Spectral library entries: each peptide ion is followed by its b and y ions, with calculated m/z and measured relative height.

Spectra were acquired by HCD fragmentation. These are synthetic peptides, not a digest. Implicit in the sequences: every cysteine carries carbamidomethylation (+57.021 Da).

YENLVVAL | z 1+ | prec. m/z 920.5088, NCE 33
<peaks>
203.139; 20 = y2
293.113; 390 = b2
407.156; 1000 = b3
520.240; 350 = b4
619.309; 130 = b5
718.377; 20 = b6
</peaks>

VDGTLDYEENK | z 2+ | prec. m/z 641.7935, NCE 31
<peaks>
147.113; 170 = y1
215.103; 680 = b2
261.156; 520 = y2
272.124; 190 = b3
373.172; 200 = b4
390.198; 280 = y3
519.241; 350 = y4
682.304; 660 = y5
797.331; 1000 = y6
893.389; 60 = b8
910.415; 770 = y7
1011.463; 150 = y8
1068.484; 880 = y9
1183.511; 690 = y10
</peaks>

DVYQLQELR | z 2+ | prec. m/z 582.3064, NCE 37
<peaks>
175.119; 240 = y1
215.103; 230 = b2
288.203; 380 = y2
378.166; 60 = b3
417.246; 170 = y3
506.225; 20 = b4
545.304; 470 = y4
658.388; 1000 = y5
786.447; 540 = y6
949.510; 600 = y7
</peaks>

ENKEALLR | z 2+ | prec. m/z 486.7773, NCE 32
<peaks>
175.119; 330 = y1
244.093; 30 = b2
288.203; 150 = y2
365.235; 170 = y6^2+
401.287; 210 = y3
422.256; 160 = y7^2+
472.324; 800 = y4
601.367; 1000 = y5
729.462; 340 = y6
</peaks>

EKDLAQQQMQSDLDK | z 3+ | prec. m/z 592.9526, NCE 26
<peaks>
147.113; 110 = y1
258.145; 40 = b2
262.140; 140 = y2
343.179; 30 = b6^2+
353.174; 30 = y6^2+
373.172; 40 = b3
375.224; 140 = y3
407.209; 100 = b7^2+
418.695; 110 = y7^2+
471.238; 110 = b8^2+
486.256; 40 = b4
490.251; 200 = y4
546.753; 40 = y9^2+
557.293; 160 = b5
577.283; 720 = y5
685.352; 180 = b6
705.341; 790 = y6
813.410; 120 = b7
836.382; 1000 = y7
941.469; 120 = b8
964.440; 420 = y8
1092.499; 140 = y9
</peaks>

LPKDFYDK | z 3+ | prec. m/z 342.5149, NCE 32
<peaks>
147.113; 660 = y1
211.144; 420 = b2
262.140; 1000 = y2
408.200; 80 = y6^2+
425.203; 690 = y3
456.727; 200 = y7^2+
572.271; 580 = y4
687.298; 970 = y5
815.393; 750 = y6
</peaks>

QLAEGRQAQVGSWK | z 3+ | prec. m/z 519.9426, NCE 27
<peaks>
147.113; 87 = y1
242.150; 65 = b2
333.192; 43 = y2
420.224; 22 = y3
477.246; 217 = y4
530.288; 22 = y9^2+
541.291; 43 = b10^2+
558.799; 652 = y10^2+
576.314; 174 = y5
623.320; 435 = y11^2+
658.839; 1000 = y12^2+
704.373; 65 = y6
706.357; 22 = b13^2+
715.381; 130 = y13^2+
775.410; 22 = y7
</peaks>

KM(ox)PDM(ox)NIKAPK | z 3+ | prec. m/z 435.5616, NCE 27
<peaks>
147.113; 120 = y1
222.152; 20 = y4^2+
244.166; 220 = y2
276.138; 140 = b2
315.203; 150 = y3
318.130; 60 = b5^2+
375.151; 40 = b6^2+
409.234; 150 = y7^2+
443.298; 220 = y4
466.747; 30 = y8^2+
488.217; 150 = b4
515.273; 1000 = y9^2+
531.260; 210 = b9^2+
556.382; 40 = y5
579.786; 100 = b10^2+
588.791; 290 = y10^2+
635.253; 40 = b5
670.425; 50 = y6
749.296; 90 = b6
817.460; 20 = y7
862.380; 40 = b7
932.487; 30 = y8
</peaks>